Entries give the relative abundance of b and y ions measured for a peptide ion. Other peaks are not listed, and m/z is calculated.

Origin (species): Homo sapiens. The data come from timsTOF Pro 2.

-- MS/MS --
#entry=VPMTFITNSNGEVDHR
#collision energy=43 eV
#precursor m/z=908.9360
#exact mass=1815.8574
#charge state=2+
| ProductMz | rel_int | Annotation |
| ----- | ----- | ----- |
| 312.178 | 72 | y2 |
| 427.205 | 72 | y3 |
| 429.217 | 58 | b4 |
| 689.369 | 97 | b6 |
| 712.337 | 100 | y6 |
| 790.417 | 33 | b7 |
| 913.412 | 79 | y8 |
| 991.492 | 97 | b9 |
| 1027.455 | 74 | y9 |
| 1128.503 | 73 | y10 |
| 1241.587 | 60 | y11 |

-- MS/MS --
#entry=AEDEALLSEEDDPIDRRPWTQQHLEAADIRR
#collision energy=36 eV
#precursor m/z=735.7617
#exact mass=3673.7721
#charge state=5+
| ProductMz | rel_int | Annotation |
| ----- | ----- | ----- |
| 316.114 | 5 | b3 |
| 444.304 | 62 | y3 |
| 445.157 | 67 | b4 |
| 516.194 | 55 | b5 |
| 629.278 | 100 | b6 |
| 630.368 | 78 | y5 |
| 742.362 | 6 | b7 |
| 830.448 | 47 | y7 |

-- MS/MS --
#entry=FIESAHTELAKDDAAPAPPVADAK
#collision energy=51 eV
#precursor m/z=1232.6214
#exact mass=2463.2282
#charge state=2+
| ProductMz | rel_int | Annotation |
| ----- | ----- | ----- |
| 685.330 | 60 | b6 |
| 697.388 | 100 | y7 |
| 768.425 | 66 | y8 |
| 865.478 | 44 | y9 |
| 936.515 | 40 | y10 |
| 1007.552 | 48 | y11 |
| 1028.505 | 29 | b9 |
| 1227.637 | 37 | b11 |

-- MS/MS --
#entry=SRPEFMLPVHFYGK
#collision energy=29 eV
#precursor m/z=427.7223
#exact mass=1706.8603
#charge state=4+
| ProductMz | rel_int | Annotation |
| ----- | ----- | ----- |
| 326.166 | 100 | y5²⁺ |
| 341.193 | 57 | b3 |
| 367.198 | 87 | y3 |
| 470.236 | 86 | b4 |
| 514.266 | 37 | y4 |
| 617.304 | 89 | b5 |
| 651.325 | 42 | y5 |
| 748.345 | 75 | b6 |
| 750.393 | 49 | y6 |
| 847.446 | 76 | y7 |

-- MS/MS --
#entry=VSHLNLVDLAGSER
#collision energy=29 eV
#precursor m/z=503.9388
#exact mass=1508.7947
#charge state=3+
| ProductMz | rel_int | Annotation |
| ----- | ----- | ----- |
| 448.215 | 94 | y4 |
| 519.252 | 100 | y5 |
| 551.294 | 30 | b5 |
| 664.378 | 41 | b6 |
| 747.363 | 27 | y7 |
| 763.446 | 45 | b7 |
| 878.473 | 50 | b8 |

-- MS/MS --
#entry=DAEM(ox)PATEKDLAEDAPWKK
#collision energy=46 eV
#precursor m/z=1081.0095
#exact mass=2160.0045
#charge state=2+
| ProductMz | rel_int | Annotation |
| ----- | ----- | ----- |
| 316.114 | 77 | b3 |
| 461.287 | 39 | y3 |
| 463.149 | 100 | b4 |
| 629.377 | 97 | y5 |
| 1300.690 | 28 | y11 |

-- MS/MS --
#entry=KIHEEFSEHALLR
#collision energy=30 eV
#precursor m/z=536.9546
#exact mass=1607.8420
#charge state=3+
| ProductMz | rel_int | Annotation |
| ----- | ----- | ----- |
| 242.186 | 17 | b2 |
| 305.195 | 35 | y5²⁺ |
| 369.716 | 41 | y6²⁺ |
| 379.245 | 47 | b3 |
| 401.287 | 71 | y3 |
| 472.324 | 100 | y4 |
| 486.767 | 46 | y8²⁺ |
| 508.288 | 26 | b4 |
| 551.288 | 57 | y9²⁺ |
| 569.270 | 61 | b9²⁺ |
| 609.383 | 22 | y5 |
| 615.809 | 27 | y10²⁺ |
| 637.330 | 29 | b5 |
| 684.339 | 49 | y11²⁺ |
| 717.872 | 59 | b12²⁺ |
| 738.426 | 9 | y6 |
| 740.881 | 44 | y12²⁺ |
| 825.458 | 35 | y7 |
| 871.431 | 30 | b7 |
| 972.526 | 41 | y8 |
| 1101.569 | 26 | y9 |

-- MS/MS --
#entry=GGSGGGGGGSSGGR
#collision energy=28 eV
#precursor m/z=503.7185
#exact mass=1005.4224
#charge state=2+
| ProductMz | rel_int | Annotation |
| ----- | ----- | ----- |
| 376.194 | 88 | y4 |
| 463.226 | 60 | y5 |
| 487.190 | 58 | b8 |
| 520.247 | 67 | y6 |
| 577.269 | 100 | y7 |
| 634.290 | 74 | y8 |
| 691.312 | 46 | y9 |
| 748.333 | 73 | y10 |
| 805.355 | 90 | y11 |
| 892.387 | 40 | y12 |

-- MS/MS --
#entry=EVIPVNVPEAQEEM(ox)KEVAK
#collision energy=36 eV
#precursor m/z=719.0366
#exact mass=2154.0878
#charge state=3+
| ProductMz | rel_int | Annotation |
| ----- | ----- | ----- |
| 218.150 | 33 | y2 |
| 229.118 | 58 | b2 |
| 317.218 | 4 | y3 |
| 342.202 | 22 | b3 |
| 439.255 | 29 | b4 |
| 490.242 | 24 | y8²⁺ |
| 574.356 | 29 | y5 |
| 654.311 | 33 | y11²⁺ |
| 702.837 | 100 | y12²⁺ |
| 721.391 | 20 | y6 |
| 751.435 | 11 | b7 |
| 752.372 | 27 | y13²⁺ |
| 809.393 | 51 | y14²⁺ |
| 850.434 | 14 | y7 |
| 858.927 | 29 | y15²⁺ |
| 907.454 | 41 | y16²⁺ |
| 963.996 | 28 | y17²⁺ |
| 979.477 | 12 | y8 |
| 1048.567 | 16 | b10 |
| 1107.535 | 10 | y9 |
| 1404.667 | 21 | y12 |
| 1617.779 | 19 | y14 |

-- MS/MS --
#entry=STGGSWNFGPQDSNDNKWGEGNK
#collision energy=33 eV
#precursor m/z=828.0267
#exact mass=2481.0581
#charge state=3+
| ProductMz | rel_int | Annotation |
| ----- | ----- | ----- |
| 303.130 | 46 | b4 |
| 318.177 | 40 | y3 |
| 390.162 | 38 | b5 |
| 447.220 | 29 | y4 |
| 504.241 | 53 | y5 |
| 576.241 | 36 | b6 |
| 581.268 | 58 | y10²⁺ |
| 624.784 | 27 | y11²⁺ |
| 690.284 | 39 | b7 |
| 690.321 | 17 | y6 |
| 746.327 | 50 | y13²⁺ |
| 794.853 | 100 | y14²⁺ |
| 818.416 | 20 | y7 |
| 823.364 | 52 | y15²⁺ |
| 837.353 | 36 | b8 |
| 894.374 | 35 | b9 |
| 896.880 | 53 | b17²⁺ |
| 896.898 | 35 | y16²⁺ |
| 932.458 | 37 | y8 |
| 953.919 | 30 | y17²⁺ |
| 1046.959 | 28 | y18²⁺ |
| 1047.485 | 39 | y9 |
| 1082.951 | 23 | b20²⁺ |
| 1090.475 | 32 | y19²⁺ |
| 1118.986 | 54 | y20²⁺ |
| 1119.485 | 33 | b11 |
| 1147.496 | 43 | y21²⁺ |
| 1168.484 | 17 | b22²⁺ |
| 1234.512 | 11 | b12 |

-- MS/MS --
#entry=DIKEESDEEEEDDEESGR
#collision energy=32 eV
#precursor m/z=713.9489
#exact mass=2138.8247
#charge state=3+
| ProductMz | rel_int | Annotation |
| ----- | ----- | ----- |
| 319.172 | 48 | y3 |
| 448.215 | 48 | y4 |
| 486.256 | 100 | b4 |
| 615.298 | 79 | b5 |
| 667.268 | 66 | b11²⁺ |
| 702.330 | 28 | b6 |
| 807.312 | 59 | y7 |
| 936.354 | 42 | y8 |
| 1065.397 | 46 | y9 |

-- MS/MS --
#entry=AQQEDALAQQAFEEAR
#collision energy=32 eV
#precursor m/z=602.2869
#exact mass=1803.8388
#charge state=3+
| ProductMz | rel_int | Annotation |
| ----- | ----- | ----- |
| 246.156 | 36 | y2 |
| 375.199 | 65 | y3 |
| 425.706 | 62 | y7²⁺ |
| 457.204 | 40 | b4 |
| 489.736 | 59 | y8²⁺ |
| 504.241 | 72 | y4 |
| 643.268 | 32 | b6 |
| 651.310 | 47 | y5 |
| 722.347 | 100 | y6 |
| 739.350 | 34 | y13²⁺ |
| 756.352 | 29 | b7 |
| 803.379 | 47 | y14²⁺ |
| 827.389 | 55 | b8 |
| 850.405 | 43 | y7 |
| 955.448 | 24 | b9 |
| 978.464 | 31 | y8 |
| 1049.501 | 36 | y9 |
| 1348.649 | 27 | y12 |